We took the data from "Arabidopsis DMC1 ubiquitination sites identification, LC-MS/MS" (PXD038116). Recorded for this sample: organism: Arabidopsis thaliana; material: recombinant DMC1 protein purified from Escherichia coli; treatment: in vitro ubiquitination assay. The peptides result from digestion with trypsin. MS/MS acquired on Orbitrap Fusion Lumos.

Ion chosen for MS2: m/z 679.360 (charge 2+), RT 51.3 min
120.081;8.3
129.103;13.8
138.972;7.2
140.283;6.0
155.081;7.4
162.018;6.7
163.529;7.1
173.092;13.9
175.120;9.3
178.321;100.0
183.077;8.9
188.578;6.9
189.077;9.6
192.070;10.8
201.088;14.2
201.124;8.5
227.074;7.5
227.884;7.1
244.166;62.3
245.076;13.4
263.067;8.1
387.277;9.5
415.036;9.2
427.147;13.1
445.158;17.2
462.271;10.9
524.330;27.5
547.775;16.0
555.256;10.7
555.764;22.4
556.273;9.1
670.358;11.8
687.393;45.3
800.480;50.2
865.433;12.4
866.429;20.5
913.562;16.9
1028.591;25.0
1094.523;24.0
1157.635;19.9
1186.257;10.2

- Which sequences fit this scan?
  EAEDILYHIVR, probability 99%

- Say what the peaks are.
  175.120 y1, 387.277 y3, 524.330 y4, 687.393 y5, 800.480 y6, 913.562 y7, 1028.591 y8, 1157.635 y9, 201.088 b2, 445.158 b4, 183.077 b2-18, 427.147 b4-18, 173.092 a2, 670.358 parent-18^2

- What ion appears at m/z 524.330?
  That peak, m/z 524.330, is y4: the last 4 residues (HIVR), charge 1+.

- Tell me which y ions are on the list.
  y1, y3, y4, y5, y6, y7, y8 and y9.

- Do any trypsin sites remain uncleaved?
  No.

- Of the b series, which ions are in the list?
  b2 and b4.